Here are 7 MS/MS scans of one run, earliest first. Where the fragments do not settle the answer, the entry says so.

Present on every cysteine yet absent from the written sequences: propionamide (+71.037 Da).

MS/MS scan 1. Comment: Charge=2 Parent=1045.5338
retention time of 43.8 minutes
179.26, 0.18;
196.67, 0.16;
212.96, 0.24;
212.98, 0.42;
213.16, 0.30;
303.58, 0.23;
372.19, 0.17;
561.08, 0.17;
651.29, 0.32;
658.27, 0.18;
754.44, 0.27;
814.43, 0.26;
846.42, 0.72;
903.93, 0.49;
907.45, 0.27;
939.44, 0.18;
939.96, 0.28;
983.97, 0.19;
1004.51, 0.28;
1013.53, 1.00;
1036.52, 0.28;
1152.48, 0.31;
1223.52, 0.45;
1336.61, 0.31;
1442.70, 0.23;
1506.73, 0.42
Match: IVAN[+0.9840]GKGILAADESVGTM[+15.9949]GNR (0.90)
Identified fragments: b2 = 213.16; y6 = 651.29; b8 = 754.44; y17++ = 846.42; y18++ = 903.93; y19-CH4SO++ = 907.45; y19++ = 939.44; precursor-H2O++ = 1036.52; y11 = 1152.48; y12 = 1223.52; y13 = 1336.61; y15 = 1506.73

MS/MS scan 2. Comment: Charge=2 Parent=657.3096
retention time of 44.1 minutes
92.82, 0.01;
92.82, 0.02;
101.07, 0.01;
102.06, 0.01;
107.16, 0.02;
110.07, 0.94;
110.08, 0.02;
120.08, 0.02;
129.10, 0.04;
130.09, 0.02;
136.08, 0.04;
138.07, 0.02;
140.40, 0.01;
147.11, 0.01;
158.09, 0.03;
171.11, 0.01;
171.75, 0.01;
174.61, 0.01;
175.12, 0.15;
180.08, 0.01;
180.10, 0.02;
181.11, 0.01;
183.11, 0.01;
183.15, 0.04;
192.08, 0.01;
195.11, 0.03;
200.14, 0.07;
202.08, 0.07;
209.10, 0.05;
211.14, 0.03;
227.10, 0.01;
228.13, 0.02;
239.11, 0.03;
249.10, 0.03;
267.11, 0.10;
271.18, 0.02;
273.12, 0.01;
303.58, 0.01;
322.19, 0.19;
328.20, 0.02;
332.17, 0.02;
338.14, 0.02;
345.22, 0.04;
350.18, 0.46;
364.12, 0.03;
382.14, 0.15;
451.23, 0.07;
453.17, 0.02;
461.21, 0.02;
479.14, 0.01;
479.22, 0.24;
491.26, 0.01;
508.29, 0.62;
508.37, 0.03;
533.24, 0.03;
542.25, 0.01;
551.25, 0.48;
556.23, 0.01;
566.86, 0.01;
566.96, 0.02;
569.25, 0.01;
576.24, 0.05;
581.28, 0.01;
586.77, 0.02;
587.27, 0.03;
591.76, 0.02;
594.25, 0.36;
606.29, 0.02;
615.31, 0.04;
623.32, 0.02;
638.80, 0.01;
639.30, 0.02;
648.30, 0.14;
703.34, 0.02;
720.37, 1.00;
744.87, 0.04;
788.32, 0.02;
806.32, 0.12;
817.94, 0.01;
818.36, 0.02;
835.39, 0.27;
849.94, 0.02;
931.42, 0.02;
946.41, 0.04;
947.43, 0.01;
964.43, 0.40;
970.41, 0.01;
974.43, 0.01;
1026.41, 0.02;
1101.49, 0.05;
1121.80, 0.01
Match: [+27.9949]-LAHEDPDYGLR (0.90)
Identified fragments: immonium E = 102.06; immonium H = 110.07; immonium Y = 136.08; y1-NH3 = 158.09; internal GL = 171.11; y1 = 175.12; internal AH-CO = 181.11; b2-H2O = 195.11; internal AH = 209.10; internal HE-CO = 239.11; internal HE-H2O = 249.10; internal HE = 267.11; y2-NH3 = 271.18; a3 = 322.19; y3-NH3 = 328.20; b3-H2O = 332.17; internal AHE = 338.14; y3 = 345.22; b3 = 350.18; internal HED-H2O = 364.12; internal HED = 382.14; a4 = 451.23; internal AHED = 453.17; b4-H2O = 461.21; b4 = 479.22; y4-NH3 = 491.26; y4 = 508.29; y9-H2O++ = 542.25; y9++ = 551.25; b5-H2O = 576.24; y10++ = 586.77; y10++ 13C = 587.27; b5 = 594.25; y5-NH3 = 606.29; y5 = 623.32; precursor-H2O++ = 648.30; y6-NH3 = 703.34; y6 = 720.37; b7-H2O = 788.32; b7 = 806.32; y7 = 835.39; y8 = 964.43; b9 = 1026.41; y9 = 1101.49

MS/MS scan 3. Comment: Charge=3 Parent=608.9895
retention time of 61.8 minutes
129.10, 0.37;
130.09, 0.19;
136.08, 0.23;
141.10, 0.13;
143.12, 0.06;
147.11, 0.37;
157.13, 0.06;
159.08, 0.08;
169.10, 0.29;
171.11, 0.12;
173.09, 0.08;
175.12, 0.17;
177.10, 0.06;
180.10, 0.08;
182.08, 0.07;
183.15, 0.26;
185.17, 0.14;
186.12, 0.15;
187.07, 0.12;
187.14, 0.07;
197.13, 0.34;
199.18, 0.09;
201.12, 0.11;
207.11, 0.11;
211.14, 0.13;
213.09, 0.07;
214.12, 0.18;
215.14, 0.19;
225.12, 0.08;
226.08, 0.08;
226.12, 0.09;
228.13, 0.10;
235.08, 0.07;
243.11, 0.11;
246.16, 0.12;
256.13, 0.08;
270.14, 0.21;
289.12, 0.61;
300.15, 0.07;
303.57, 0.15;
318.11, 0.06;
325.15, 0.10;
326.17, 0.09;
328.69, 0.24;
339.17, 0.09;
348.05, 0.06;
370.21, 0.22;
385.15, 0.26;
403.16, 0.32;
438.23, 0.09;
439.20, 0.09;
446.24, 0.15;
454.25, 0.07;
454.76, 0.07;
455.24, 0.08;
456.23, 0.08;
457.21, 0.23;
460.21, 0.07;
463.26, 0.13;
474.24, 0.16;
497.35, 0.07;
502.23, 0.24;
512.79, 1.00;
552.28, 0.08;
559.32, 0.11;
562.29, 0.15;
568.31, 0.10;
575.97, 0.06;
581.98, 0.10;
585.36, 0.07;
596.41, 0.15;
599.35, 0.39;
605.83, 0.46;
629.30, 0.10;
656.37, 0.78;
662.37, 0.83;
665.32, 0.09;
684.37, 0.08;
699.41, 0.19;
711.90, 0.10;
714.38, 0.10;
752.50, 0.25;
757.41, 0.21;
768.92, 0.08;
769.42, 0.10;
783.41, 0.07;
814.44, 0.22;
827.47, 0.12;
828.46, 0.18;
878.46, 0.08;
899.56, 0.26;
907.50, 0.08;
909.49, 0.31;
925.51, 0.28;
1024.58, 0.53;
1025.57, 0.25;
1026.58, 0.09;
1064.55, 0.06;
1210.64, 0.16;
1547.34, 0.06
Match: [+27.9949]-IM[+15.9949]NVIGEPIDERGPIK (0.85); or other (0.15)
Identified fragments: y1-H2O = 129.10; y1-NH3 = 130.09; y1 = 147.11; b2-CH4SO = 225.12; b2 = 289.12; internal IGE = 300.15; internal PID = 326.17; b3-CH4SO = 339.17; b3-H2O = 385.15; b3 = 403.16; b4-CH4SO = 438.23; a4 = 474.24; b4 = 502.23; y9++ = 512.79; y10-H2O++ = 568.31; y11++ = 605.83; y12++ = 662.37; y6 = 699.41; y13++ = 711.90; y14++ = 768.92; y14++ 13C = 769.42; y7 = 814.44; y9 = 1024.58; y11 = 1210.64

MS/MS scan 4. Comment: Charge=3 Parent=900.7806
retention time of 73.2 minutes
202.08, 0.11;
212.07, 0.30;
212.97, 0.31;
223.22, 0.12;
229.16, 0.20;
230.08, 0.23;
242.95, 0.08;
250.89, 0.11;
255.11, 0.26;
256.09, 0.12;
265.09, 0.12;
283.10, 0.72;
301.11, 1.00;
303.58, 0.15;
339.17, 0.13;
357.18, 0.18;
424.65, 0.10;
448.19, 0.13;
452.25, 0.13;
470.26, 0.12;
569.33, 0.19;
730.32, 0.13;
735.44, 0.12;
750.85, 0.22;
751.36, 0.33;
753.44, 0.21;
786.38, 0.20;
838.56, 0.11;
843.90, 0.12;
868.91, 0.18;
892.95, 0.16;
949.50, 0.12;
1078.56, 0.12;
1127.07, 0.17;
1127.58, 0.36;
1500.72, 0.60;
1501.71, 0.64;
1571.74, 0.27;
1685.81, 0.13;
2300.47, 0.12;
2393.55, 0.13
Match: [+27.9949]-NSAFPTGTIVLAPSGWTTHSISNGEK (0.40); or other (0.60)
Identified fragments: a2 = 202.08; b2-H2O = 212.07; b2 = 230.08; b3-H2O = 283.10; b3 = 301.11; internal PTGT = 357.18; b4 = 448.19; internal PTGTI = 470.26; y14++ = 750.85; y14++ 13C = 751.36; y15++ = 786.38; y21++ = 1078.56; y22++ = 1127.07; b22++ = 1127.58; y14 = 1500.72; y14 13C = 1501.71; y15 = 1571.74

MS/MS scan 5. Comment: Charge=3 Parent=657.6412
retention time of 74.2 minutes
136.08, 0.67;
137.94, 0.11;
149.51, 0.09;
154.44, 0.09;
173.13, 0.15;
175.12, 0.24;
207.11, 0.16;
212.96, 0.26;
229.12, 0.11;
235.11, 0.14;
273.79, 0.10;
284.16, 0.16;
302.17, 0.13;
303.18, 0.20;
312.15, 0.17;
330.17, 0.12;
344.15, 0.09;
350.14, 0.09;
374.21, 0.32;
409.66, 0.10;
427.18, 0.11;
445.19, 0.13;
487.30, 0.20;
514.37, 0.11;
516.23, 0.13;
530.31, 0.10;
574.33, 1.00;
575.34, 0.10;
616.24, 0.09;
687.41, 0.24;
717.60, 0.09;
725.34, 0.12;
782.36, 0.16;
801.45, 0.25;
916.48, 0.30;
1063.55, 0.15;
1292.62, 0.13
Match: [+27.9949]-TSIDAYDNFDNISLAQR (0.85); or other (0.15)
Identified fragments: immonium Y = 136.08; y1 = 175.12; internal AY-CO = 207.11; internal ID = 229.12; internal AY = 235.11; a3 = 302.17; y2 = 303.18; b3-H2O = 312.15; b3 = 330.17; y3 = 374.21; b4-H2O = 427.18; b4 = 445.19; y4 = 487.30; b5 = 516.23; y5 = 574.33; y6 = 687.41; y7 = 801.45; y8 = 916.48; y9 = 1063.55; y11 = 1292.62

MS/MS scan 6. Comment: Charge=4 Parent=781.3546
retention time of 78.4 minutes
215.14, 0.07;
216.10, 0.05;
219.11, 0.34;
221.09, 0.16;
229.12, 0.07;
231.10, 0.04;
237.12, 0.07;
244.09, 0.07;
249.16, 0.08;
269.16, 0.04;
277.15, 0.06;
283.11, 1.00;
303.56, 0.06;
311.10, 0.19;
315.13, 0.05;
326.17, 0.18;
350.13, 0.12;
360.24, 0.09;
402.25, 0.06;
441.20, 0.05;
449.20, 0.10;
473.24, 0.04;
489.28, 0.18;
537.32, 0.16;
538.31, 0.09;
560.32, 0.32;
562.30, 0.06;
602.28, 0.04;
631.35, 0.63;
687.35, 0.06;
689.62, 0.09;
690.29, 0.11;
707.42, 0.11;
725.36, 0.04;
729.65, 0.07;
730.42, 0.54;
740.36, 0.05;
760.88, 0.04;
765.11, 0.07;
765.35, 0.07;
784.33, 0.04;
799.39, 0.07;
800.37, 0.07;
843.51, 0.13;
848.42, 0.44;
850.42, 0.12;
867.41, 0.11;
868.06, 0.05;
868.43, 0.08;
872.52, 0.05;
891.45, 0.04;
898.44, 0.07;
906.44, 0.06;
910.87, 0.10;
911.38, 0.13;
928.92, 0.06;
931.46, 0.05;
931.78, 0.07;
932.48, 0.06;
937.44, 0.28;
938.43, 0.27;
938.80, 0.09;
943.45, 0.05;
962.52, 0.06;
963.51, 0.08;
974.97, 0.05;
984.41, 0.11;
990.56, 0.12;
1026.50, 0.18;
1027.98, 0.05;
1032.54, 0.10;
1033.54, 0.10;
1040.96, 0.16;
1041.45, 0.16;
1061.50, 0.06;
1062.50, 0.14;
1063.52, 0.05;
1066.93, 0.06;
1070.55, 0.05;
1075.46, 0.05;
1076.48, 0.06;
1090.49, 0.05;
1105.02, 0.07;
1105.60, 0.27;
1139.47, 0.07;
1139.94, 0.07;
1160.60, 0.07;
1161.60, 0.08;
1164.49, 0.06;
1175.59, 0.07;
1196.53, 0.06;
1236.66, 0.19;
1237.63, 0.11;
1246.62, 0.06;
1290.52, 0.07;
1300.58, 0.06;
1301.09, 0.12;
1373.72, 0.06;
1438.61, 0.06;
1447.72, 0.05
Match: M[+15.9949]YPIDFEKDDDTNFHMDFIVAASNLR with an M+2 precursor (0.90); or M[+15.9949]YPIDFEKDDDTN[+0.9840]FHMDFIVAASNLR with an M+1 precursor (0.10)
Identified fragments for the leading candidate: internal TN = 216.10; internal ID = 229.12; a2 = 283.11; b2 = 311.10; internal PID = 326.17; y3 = 402.25; internal PIDF = 473.24; y4 = 489.28; y5 = 560.32; internal PIDFE = 602.28; y6 = 631.35; y12++ = 687.35; y7 = 730.42; y13++ = 760.88; y8 = 843.51; y22+++ = 867.41; y15++ = 868.43; y24+++ = 937.44; y9 = 990.56; y18++ = 1040.96; y19++ = 1105.02; y10 = 1105.60; b18++ = 1139.47; y11 = 1236.66; y22++ = 1300.58; y12 = 1373.72

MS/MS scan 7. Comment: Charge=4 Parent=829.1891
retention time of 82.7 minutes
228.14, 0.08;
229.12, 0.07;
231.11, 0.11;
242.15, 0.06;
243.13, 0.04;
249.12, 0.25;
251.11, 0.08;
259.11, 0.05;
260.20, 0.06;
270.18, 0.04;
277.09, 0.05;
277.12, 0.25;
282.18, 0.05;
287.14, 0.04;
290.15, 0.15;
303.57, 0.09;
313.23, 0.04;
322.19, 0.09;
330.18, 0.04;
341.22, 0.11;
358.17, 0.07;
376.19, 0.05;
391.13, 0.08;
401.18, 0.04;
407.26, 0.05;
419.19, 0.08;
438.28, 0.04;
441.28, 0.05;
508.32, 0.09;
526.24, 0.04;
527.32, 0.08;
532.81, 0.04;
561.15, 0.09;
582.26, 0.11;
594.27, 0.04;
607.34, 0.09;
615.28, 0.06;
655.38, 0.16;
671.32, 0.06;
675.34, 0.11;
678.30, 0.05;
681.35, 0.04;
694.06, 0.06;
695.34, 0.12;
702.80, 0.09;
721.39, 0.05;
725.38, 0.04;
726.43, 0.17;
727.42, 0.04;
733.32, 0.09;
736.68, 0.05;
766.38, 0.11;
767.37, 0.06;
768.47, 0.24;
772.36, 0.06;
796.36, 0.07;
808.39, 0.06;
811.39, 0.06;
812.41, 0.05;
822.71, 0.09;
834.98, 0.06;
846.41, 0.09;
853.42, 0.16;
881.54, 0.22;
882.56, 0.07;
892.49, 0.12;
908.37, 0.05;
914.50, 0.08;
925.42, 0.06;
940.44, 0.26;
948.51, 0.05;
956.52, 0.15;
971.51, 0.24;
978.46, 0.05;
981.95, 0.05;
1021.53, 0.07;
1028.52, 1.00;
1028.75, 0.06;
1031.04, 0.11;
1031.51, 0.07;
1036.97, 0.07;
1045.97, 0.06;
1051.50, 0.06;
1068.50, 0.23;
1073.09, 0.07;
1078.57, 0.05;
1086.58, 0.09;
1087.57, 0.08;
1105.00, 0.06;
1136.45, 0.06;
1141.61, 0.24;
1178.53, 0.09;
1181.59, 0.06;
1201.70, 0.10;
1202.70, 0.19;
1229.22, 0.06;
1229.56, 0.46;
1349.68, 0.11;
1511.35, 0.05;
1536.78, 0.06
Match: VADKIQLISNMLDKVNEM[+15.9949]IIGGGMAFTFLK with an M+1 precursor (0.98)
Identified fragments: internal IGG = 228.14; y2 = 260.20; internal IIGG = 341.22; internal NEM[+15.9949] = 391.13; y3 = 407.26; b8++ = 441.28; y4 = 508.32; b5 = 527.32; b10-H2O++ = 532.81; b11++ = 607.34; b6 = 655.38; b13++ = 721.39; y6 = 726.43; b7 = 768.47; y22+++ = 811.39; b15++ = 834.98; b8 = 881.54; y8 = 914.50; b17++ = 956.52; y9 = 971.51; b18-NH3++ = 1021.53; y10 = 1028.52; b19++ = 1086.58; y11 = 1141.61

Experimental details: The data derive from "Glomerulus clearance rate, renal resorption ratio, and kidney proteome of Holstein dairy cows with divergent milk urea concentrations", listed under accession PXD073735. Material from Bos taurus was analysed. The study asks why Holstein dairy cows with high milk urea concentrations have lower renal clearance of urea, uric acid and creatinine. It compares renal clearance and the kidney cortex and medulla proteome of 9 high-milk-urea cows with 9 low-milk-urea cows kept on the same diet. Kidney cortex and medulla powder was lysed, separated by SDS-PAGE, and each lane cut into 10 slices for in-gel trypsin digestion. Peptides were run on EASY-nLC 1200 C18 nanoLC with a Q Exactive HF Orbitrap; slice data merged per animal. Conditions of this sample: strain: German Holstein; material: kidney cortex and medulla; medium: total mixed ration, 15% crude protein. Digested with trypsin. Data were collected on Q Exactive HF.